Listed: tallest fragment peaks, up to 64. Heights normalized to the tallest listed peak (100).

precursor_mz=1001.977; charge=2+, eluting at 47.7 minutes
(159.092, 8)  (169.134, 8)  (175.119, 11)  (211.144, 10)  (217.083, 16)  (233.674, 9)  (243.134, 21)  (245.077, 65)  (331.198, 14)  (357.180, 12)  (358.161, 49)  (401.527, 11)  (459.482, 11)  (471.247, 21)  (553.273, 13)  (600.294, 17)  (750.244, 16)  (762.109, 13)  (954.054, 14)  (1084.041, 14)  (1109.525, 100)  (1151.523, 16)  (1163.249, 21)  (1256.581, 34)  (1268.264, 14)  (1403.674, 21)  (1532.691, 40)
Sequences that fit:
  DELLEFFPEQAEFFNK, probability 90%
Elemental formula: C95H131N19O29; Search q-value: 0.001; Precursor neutral mass: 2001.939 Da
Ions assigned: 217.083 -> a(2), 243.134 -> int EL, 245.077 -> b(2), 358.161 -> b(3), 471.247 -> b(4), 600.294 -> b(5), 1109.525 -> y(9), 1256.581 -> y(10), 1403.674 -> y(11), 1532.691 -> y(12)

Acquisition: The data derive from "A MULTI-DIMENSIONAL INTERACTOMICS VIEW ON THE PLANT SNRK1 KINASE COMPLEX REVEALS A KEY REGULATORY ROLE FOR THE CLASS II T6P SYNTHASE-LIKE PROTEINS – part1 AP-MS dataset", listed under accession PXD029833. The sample comes from Arabidopsis thaliana. Protease for the digest: trypsin.